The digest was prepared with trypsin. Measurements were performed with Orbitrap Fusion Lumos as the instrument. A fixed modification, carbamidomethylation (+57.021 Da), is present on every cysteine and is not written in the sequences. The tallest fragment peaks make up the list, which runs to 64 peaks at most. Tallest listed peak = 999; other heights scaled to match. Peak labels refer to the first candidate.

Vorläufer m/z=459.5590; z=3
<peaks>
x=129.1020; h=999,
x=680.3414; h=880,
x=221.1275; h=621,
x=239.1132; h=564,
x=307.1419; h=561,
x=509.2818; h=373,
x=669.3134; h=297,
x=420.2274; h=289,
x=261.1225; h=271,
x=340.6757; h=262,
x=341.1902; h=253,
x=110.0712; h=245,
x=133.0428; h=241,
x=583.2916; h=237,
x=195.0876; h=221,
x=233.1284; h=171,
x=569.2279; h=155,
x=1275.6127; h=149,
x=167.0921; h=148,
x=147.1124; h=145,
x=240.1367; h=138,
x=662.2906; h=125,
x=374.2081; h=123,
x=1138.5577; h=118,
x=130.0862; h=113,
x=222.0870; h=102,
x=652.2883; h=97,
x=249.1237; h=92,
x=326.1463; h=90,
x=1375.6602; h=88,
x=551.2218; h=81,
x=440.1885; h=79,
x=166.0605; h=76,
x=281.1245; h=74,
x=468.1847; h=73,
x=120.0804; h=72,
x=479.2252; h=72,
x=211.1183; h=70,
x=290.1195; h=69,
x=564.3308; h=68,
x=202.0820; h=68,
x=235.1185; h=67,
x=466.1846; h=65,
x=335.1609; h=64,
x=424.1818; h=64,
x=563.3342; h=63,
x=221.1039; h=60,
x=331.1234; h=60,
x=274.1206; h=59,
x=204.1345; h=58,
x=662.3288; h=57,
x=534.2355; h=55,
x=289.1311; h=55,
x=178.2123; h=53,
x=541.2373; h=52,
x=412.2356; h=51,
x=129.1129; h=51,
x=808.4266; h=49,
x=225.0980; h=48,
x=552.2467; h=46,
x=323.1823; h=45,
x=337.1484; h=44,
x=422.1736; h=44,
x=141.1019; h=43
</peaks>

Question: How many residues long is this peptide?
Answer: The peptide is 11 residues long.

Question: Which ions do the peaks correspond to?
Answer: 110.07 H immonium | 129.10 y1-18 | 130.09 y1-17 | 133.04 C(cam) immonium | 147.11 y1 | 202.08 int. SN | 211.12 a2 | 221.10 b2-18 | 225.10 int. HS | 233.13 int. PY-28 | 239.11 b2 | 261.12 int. PY | 274.12 int. IC | 289.13 y2-18 | 290.12 y2-17 | 307.14 y2 | 326.15 b3 | 331.12 int. SNE | 340.68 y5^2 | 374.21 int. PYI | 420.23 y3 | 422.17 b4-18 | 440.19 b4 | 468.18 int. HSNE | 479.23 b8^2 | 534.24 int. PYIC | 541.24 a5 | 551.22 b5-18 | 569.23 b5 | 583.29 y4 | 680.34 y5 | 1138.56 y9 | 1275.61 y10

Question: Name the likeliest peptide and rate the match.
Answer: THSNEKPYICK (prob. 99%)

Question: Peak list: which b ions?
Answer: b2, b3, b4, b5 and b8.

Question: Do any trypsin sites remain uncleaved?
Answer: Missed cleavages: none.